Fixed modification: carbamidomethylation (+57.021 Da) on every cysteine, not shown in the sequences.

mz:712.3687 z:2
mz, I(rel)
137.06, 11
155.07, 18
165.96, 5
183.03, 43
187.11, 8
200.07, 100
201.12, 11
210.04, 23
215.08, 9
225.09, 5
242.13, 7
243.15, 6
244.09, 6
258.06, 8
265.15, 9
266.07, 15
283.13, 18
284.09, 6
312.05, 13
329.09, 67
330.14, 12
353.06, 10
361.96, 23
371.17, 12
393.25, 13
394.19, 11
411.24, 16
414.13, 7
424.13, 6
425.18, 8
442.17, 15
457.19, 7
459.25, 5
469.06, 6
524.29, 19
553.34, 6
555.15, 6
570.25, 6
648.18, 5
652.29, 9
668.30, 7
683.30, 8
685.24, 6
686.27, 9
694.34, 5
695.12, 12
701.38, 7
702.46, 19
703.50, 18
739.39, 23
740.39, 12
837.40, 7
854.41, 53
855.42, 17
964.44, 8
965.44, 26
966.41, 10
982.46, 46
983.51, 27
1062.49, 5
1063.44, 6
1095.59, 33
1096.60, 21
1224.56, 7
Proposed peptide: AQELQDSQLQQK(+8.01)
Confidence in the match: confident, 99%
Modifications: a heavy SILAC label on K12; Elemental formula: C52[13C]6H98N16[15N]2O23; Error: +2.4 ppm; Explained intensity: 71%; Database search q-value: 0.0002; Protein match: U3 small nucleolar ribonucleoprotein protein IMP4 (IMP4, P53941); Position in protein: 17-28; Organism: Saccharomyces cerevisiae; Stretches of unproven order: A1-Q2
Fragment annotation: 155.07 is y1 | 283.13 is y2 | 411.24 is y3 | 524.29 is y4 | 652.29 is y5 | 739.39 is y6 | 854.41 is y7 | 982.46 is y8 | 1095.59 is y9 | 1224.56 is y10 | 200.07 is b2 | 329.09 is b3 | 442.17 is b4 | 570.25 is b5 | 685.24 is b6 | 137.06 is y1-H2O | 265.15 is y2-H2O | 266.07 is y2-NH3 | 393.25 is y3-H2O | 837.40 is y7-NH3 | 964.44 is y8-H2O | 965.44 is y8-NH3 | 183.03 is b2-NH3 | 312.05 is b3-NH3 | 424.13 is b4-H2O | 425.18 is b4-NH3 | 553.34 is b5-NH3 | 668.30 is b6-NH3 | 414.13 is a4 | 740.39 is y6 iso1 | 855.42 is y7 iso1 | 966.41 is y8-NH3 iso1 | 983.51 is y8 iso1 | 1096.60 is y9 iso1

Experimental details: Sample organism: Saccharomyces cerevisiae. The study asks whether the conserved aspartic protease Ddi1 helps repair DNA-protein crosslinks in budding yeast. Chromatin from yeast lacking WSS1 and DDI1, complemented with either wild-type DDI1 or the protease-dead ddi1-D220A and treated with hydroxyurea, was compared by SILAC proteomics. The sample: material: chromatin fraction. Enzyme: trypsin. Acquired on Orbitrap Fusion with HCD. The fragment scans are low resolution (about ±0.5 m/z).